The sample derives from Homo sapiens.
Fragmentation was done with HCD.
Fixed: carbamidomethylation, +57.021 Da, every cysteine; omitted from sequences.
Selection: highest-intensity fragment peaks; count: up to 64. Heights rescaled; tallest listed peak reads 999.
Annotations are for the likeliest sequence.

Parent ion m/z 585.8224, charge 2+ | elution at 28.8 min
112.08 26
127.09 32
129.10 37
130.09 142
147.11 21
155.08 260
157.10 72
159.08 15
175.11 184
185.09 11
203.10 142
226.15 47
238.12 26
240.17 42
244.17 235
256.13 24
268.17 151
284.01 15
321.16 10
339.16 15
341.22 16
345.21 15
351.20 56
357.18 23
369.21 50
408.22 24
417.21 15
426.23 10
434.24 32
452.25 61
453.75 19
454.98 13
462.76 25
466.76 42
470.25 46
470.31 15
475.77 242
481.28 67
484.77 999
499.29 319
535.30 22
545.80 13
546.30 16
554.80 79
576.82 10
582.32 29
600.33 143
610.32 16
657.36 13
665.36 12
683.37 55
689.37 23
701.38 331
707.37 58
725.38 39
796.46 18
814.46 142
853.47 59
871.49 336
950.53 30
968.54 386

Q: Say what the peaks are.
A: int PG-CO at 127.09 | y1-H2O+ at 129.10 | y1-NH3+ at 130.09 | y1+ at 147.11 | int PG at 155.08 | int GT at 159.08 | a2+ at 175.11 | b2-H2O+ at 185.09 | b2+ at 203.10 | y2-H2O+ at 226.15 | int TPG-H2O at 238.12 | y2+ at 244.17 | int TPG at 256.13 | int PGL at 268.17 | b4-H2O+ at 339.16 | y3+ at 345.21 | b4+ at 357.18 | int TPGL at 369.21 | b5-H2O+ at 452.25 | y10-H2O++ at 475.77 | y5-H2O+ at 481.28 | y10++ at 484.77 | y5+ at 499.29 | y11++ at 535.30 | precursor-H2O++ at 576.82 | y6-H2O+ at 582.32 | y6+ at 600.33 | y7-H2O+ at 683.37 | y7+ at 701.38 | y8-H2O+ at 796.46 | y8+ at 814.46 | y9-H2O+ at 853.47 | y9+ at 871.49 | y10-H2O+ at 950.53 | y10+ at 968.54

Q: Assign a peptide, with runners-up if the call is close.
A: TTPGLTTPGTPK (prob. 99%)

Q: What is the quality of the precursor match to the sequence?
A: The calculated m/z is 585.8219, so the error is +0.9 ppm.

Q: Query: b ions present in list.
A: b2 and b4.

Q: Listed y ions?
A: y1, y2, y3, y5, y6, y7, y8, y9, y10 and y11.